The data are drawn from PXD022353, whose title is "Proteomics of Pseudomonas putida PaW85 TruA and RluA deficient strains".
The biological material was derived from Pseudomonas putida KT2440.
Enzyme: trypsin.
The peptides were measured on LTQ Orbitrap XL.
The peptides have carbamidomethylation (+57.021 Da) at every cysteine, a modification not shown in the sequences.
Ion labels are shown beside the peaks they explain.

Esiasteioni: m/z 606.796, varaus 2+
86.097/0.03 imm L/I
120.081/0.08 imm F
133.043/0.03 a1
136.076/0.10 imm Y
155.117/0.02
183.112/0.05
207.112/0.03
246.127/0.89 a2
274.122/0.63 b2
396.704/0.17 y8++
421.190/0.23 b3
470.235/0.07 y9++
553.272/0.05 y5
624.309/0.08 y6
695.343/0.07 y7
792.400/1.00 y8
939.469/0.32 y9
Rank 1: CLFPAAGYGTR - very high
PTMs: only the fixed ones
Explained intensity: 97%
Bonds covered: 5 of 10
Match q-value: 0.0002
From protein: UTP--glucose-1-phosphate uridylyltransferase (galU, Q88GA4)
Organism: Pseudomonas putida
Order taken from the database: C1-L2, G7-R11